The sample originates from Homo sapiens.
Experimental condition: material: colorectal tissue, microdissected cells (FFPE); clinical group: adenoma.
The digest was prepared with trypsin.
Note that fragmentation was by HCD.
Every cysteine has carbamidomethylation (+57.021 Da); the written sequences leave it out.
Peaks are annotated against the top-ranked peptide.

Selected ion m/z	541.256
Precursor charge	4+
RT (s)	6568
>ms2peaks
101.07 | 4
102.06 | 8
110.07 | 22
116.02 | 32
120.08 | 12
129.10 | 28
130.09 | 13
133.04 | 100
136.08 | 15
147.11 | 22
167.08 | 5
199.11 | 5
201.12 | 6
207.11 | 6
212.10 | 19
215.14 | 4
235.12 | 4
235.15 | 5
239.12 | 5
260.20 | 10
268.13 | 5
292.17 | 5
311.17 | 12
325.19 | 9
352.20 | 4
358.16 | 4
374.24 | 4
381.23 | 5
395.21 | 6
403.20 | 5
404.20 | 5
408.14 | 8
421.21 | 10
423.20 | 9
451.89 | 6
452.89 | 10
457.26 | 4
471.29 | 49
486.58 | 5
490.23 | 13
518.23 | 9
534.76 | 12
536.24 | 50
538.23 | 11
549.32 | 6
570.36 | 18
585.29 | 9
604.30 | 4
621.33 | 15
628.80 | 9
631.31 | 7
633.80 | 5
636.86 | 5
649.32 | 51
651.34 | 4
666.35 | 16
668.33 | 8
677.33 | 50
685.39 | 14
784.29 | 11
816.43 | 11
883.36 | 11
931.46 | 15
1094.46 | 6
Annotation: imm E (102.06), imm H (110.07), y1-H2O (129.10), y1-NH3 (130.09), imm C(cam) (133.04), imm Y (136.08), y1 (147.11), internal PN (212.10), internal TH (239.12), y2 (260.20), b2 (292.17), internal PNI (325.19), internal EDI (358.16), y3 (374.24), b3-H2O (403.20), internal YED (408.14), b3 (421.21), internal PSTH (423.20), y12+++ (451.89), y4 (471.29), b4-H2O (518.23), y9++ (534.76), b4 (536.24), internal PSTHN[+0.9840] (538.23), y5 (570.36), y10++ (585.29), a5 (621.33), y11++ (628.80), b5-H2O (631.31), b5 (649.32), y12-H2O++ (668.33), y12++ (677.33), y6 (685.39), y7 (816.43), y8 (931.46)
Top hit: KYEDICPSTHN[+0.9840]MDVPNIK [99%]
Formula: C92H144N24O32S2; Intensity explained: 75%; Backbone bonds with an ion: 16 of 17; Residues the ladder does not order: K1-Y2